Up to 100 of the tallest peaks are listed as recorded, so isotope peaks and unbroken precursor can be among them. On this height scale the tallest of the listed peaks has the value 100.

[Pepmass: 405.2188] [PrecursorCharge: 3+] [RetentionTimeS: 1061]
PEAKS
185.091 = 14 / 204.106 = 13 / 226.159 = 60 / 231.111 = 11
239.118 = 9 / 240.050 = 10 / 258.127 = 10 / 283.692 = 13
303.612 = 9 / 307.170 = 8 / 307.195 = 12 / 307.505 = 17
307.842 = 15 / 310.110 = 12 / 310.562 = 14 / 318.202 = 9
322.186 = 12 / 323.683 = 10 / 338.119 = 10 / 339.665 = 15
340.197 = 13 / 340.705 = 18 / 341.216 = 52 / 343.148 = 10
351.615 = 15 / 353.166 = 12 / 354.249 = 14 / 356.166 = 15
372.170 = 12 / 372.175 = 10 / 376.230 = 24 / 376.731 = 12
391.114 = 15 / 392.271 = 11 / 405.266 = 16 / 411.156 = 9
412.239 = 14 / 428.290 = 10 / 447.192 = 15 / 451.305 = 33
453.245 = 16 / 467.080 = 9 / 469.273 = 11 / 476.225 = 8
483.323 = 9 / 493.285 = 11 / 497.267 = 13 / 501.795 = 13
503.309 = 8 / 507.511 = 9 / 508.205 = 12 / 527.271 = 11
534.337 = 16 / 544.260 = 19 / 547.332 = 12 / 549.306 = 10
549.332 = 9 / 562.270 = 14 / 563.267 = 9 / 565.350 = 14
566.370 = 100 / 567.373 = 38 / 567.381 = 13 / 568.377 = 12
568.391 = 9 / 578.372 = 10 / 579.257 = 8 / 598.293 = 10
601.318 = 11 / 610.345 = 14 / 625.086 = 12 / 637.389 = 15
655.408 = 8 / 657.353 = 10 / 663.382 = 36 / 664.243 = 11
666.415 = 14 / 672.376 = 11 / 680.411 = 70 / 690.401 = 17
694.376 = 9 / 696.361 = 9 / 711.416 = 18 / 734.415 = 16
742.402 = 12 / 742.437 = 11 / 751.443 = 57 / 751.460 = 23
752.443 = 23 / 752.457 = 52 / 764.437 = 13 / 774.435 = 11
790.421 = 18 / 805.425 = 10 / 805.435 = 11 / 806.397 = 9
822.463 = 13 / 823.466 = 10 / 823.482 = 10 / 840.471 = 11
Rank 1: EFWANPKPKP - very strong, 99%
Molecular formula: C59H84N14O14
Intensity explained: 35%
Cleavages seen: 5 of 9
Taxon: Mus musculus
Order taken from the database: E1-F2, P6-K7, P8-P10
Ion assignments:
- 283.692: y5^2
- 340.197: internal NPK
- 340.705: y6^2
- 341.216: y3
- 354.249: internal KPK
- 372.170: internal WAN
- 376.230: y7^2
- 376.731: y7^2+i
- 451.305: y4-18
- 469.273: y8^2
- 549.332: y5-17
- 566.370: y5
- 567.373: y5+i
- 568.377: y5+2i
- 663.382: y6-17
- 680.411: y6
- 734.415: y7-17
- 751.443: y7
- 752.443: y7+i

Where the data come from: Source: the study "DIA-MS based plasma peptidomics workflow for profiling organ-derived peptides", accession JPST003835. The sample was prepared from Mus musculus. Endogenous peptide extraction from mouse plasma (6 µL equivalent) and organs (400 µg equivalent); timsTOF HT LC-MS with DDA and DIA acquisition; some liver DDA runs compare precursor charge ranges 1-5 and 2-5. Experimental condition: material: liver; extract: endogenous peptide extract. These peptides were analyzed without prior protease digestion. The spectra were recorded on timsTOF HT.